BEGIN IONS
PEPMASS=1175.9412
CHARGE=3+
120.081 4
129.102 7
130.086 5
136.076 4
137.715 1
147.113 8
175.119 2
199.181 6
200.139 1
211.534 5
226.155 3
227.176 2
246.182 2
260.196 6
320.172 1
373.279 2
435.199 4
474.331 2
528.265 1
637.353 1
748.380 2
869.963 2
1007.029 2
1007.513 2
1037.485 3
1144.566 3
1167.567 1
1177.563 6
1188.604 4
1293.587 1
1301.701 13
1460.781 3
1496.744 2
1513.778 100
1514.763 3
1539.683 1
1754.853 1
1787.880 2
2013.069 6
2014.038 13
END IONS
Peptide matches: {"YRDGRLENIAIPDPKPAMFYEAEEFVTLIK": "90%"}
Modified residues: none
Molecular formula: C162H249N39O47S
Theoretical neutral mass: 3524.8014 Da
Backbone bonds with an ion: 10 of 29
From protein: scyllo-inositol 2-dehydrogenase (NADP(+)) IolU (iolU, O05265)
Neutral mass: 3524.802 Da
Order not shown by the fragments: Y1-R2, G4-A10, P12-D13, P14-K15, P16-V26
Fragment ions: 147.11 y_1 +K, 260.20 y_2 +I, 373.28 y_3 +L, 474.33 y_4 +T, 1787.88 y_15, 2013.07 y_17 +PK, 1007.03 y_17++, 320.17 b_2 +YR, 435.20 b_3 +D, 1188.60 b_10, 1301.70 b_11 +I, 1513.78 b_13 +PD, 869.96 b_15++ +PK, 129.10 y_1-H2O, 130.09 y_1-NH3, 1496.74 b_13-NH3, 748.38 b_13-H2O++, 199.18 internal-LI-CO, 226.16 internal-PK, 227.18 internal-LI, 120.08 immonium F, 136.08 immonium Y

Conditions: In terms of species, the sample is from Bacillus subtilis subsp. subtilis str. 168. Experimental condition: strain: 168. The protein sample was treated with trypsin for digestion. MS used: Q Exactive.